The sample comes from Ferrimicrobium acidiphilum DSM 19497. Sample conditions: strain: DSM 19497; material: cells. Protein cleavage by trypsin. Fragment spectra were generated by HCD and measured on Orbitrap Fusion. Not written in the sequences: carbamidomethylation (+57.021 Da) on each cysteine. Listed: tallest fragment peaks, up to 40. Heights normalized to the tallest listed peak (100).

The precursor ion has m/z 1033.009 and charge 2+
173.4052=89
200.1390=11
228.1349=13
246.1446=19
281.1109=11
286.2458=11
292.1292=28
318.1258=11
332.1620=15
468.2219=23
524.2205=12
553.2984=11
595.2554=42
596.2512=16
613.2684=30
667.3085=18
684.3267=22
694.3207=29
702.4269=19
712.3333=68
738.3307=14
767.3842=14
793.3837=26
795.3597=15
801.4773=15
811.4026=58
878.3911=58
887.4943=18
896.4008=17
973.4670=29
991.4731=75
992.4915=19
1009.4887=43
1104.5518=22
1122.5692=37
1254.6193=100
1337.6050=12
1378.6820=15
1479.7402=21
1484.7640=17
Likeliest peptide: VSYYQAVPTSTTSYGTIIN (0.90)
Mods: none
Calculated monoisotopic mass: 2064.0052 Da
Share of listed intensity explained: 45%
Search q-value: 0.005
From protein: Leucine-specific-binding protein (livK, A0A0D8FQH3)
Residues: 216-234
Taxon: Ferrimicrobium acidiphilum
Precursor neutral mass: 2064.003 Da
Peptide ends: one end was not made by the enzyme
Residues whose order the peaks leave open: V1-A6, P8-T9, S10-T12, S13-I17, I18-N19
Ions assigned:
228.1349,y2-H2O
246.1446,y2
292.1292,int. YQ
332.1620,b3-H2O
694.3207,b6-H2O
712.3333,b6
767.3842,y7
793.3837,b7-H2O
811.4026,b7
991.4731,b9-H2O
992.4915,b9-NH3
1009.4887,b9
1254.6193,y12